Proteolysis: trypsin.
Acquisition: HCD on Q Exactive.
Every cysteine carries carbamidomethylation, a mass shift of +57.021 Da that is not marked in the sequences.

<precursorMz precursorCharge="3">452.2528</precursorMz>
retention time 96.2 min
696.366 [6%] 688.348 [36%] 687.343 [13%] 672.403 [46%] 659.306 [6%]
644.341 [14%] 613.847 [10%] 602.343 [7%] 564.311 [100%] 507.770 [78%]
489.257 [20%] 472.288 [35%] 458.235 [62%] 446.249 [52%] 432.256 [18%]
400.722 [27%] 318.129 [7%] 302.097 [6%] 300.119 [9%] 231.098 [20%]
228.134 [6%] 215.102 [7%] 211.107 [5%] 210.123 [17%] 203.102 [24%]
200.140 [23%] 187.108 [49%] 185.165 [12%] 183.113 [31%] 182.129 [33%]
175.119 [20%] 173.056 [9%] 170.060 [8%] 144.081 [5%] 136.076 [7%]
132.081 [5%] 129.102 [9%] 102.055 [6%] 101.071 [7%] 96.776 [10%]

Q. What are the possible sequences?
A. QVLVDRPDLSGR
P(correct): 0.99

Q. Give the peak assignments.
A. 175.119 [y1]; 432.256 [y4]; 644.341 [y6]; 400.722 [y7(2+)]; 458.235 [y8(2+)]; 507.770 [y9(2+)]; 564.311 [y10(2+)]; 613.847 [y11(2+)]; 228.134 [b2]; 210.123 [b2-H2O]; 211.107 [b2-NH3]; 101.071 [a1]; 200.140 [a2]; 446.249 [precursor-H2O(3+)]; 187.108 [int VD-CO]; 215.102 [int VD]

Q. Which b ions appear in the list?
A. b2.

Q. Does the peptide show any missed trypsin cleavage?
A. It has none.

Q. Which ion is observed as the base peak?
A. m/z 564.311 corresponds to y10(2+), i.e. the last 10 residues (LVDRPDLSGR), charge 2+.